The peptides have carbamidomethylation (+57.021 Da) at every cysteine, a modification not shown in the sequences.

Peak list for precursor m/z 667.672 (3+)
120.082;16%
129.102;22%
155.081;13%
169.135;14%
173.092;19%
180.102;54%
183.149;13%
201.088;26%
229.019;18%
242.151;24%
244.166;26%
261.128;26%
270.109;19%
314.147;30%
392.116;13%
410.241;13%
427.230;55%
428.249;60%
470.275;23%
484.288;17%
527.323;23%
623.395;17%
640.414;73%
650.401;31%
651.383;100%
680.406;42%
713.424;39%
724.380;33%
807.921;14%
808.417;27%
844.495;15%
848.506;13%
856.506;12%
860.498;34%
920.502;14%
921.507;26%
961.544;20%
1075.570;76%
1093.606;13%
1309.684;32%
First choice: AESVPAHPCGFPAPLPPTR
P(correct): 90%
Other candidates: none close
Modifications: only the fixed ones | Theoretical neutral mass: 1999.9938 Da | Share of listed intensity explained: 18% | Taxon: Homo sapiens | Precursor neutral mass: 1999.994 Da | Residues the ladder does not order: A1-E2, S3-V4, P5-H7, P8-F11, P12-A13, P14-L15, P16-R19
Marked peaks: 680.406: y6+, 1309.684: y12+, 201.088: b2+, 470.275: y4+, 173.092: a2+, 270.109: b3-H2O+, 120.082: immonium F, 807.921: y15++, 848.506: y8+
Probable co-eluting peptide: IM(ox)NTFSVVPSPK [z=2] - 244.166: y2+, 261.128: b2+, 527.323: y5+, 713.424: y7+, 860.498: y8+, 961.544: y9+

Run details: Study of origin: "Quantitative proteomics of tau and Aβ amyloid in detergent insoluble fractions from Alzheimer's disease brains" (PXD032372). The sample was obtained from Homo sapiens. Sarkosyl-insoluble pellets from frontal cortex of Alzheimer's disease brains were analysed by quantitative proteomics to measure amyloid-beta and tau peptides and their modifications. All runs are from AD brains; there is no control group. Recorded for this sample: material: frontal cortex; clinical group: Alzheimer's disease. Cleavage enzyme: trypsin. Instrument used: Orbitrap Eclipse. Fragmentation used: HCD.